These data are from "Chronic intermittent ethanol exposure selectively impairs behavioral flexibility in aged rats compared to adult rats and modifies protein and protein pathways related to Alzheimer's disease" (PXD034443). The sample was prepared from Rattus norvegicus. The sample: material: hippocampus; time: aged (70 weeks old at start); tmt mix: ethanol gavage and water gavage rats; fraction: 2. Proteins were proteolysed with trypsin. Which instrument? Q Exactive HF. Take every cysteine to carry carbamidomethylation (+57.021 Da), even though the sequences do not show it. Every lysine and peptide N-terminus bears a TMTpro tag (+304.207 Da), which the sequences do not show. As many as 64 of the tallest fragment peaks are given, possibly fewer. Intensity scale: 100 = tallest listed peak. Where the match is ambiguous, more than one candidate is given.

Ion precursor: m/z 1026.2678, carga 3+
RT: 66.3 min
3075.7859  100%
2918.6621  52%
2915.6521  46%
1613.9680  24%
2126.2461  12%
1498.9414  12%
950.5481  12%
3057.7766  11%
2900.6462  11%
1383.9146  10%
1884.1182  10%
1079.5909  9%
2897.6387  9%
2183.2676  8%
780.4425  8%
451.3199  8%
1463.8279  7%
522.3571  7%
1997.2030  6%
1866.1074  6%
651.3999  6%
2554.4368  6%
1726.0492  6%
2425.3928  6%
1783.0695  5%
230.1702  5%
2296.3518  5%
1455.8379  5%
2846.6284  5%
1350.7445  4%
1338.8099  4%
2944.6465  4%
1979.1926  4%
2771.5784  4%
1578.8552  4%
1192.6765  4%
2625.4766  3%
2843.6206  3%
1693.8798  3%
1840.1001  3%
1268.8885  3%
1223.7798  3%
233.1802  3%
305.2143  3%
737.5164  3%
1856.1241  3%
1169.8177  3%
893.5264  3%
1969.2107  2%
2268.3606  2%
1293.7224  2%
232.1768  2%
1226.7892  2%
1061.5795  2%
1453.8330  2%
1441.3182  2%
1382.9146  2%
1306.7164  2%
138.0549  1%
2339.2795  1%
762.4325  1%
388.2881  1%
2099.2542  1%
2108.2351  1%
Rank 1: KKVDDDLGTIEGLEEAK
ID confidence: 99%
Mods: only the fixed ones; Elemental formula: C111[13C]28H234N24[15N]8O43; Calculated monoisotopic mass: 3075.7810 Da; Intensity explained: 27%; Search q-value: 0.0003; Species: Rattus norvegicus; Precursor neutral mass: 3075.782 Da; Order not fixed by the main ion series: none
Peaks accounted for: 305.2143 [whole tag]; 451.3199 [y1]; 522.3571 [y2]; 651.3999 [y3]; 737.5164 [b1]; 762.4325 [y4-H2O]; 780.4425 [y4]; 893.5264 [y5]; 950.5481 [y6]; 1061.5795 [y7-H2O]; 1079.5909 [y7]; 1169.8177 [b2]; 1192.6765 [y8]; 1268.8885 [b3]; 1293.7224 [y9]; 1350.7445 [y10]; 1383.9146 [b4]; 1463.8279 [y11]; 1498.9414 [b5]; 1578.8552 [y12]; 1613.9680 [b6]; 1693.8798 [y13]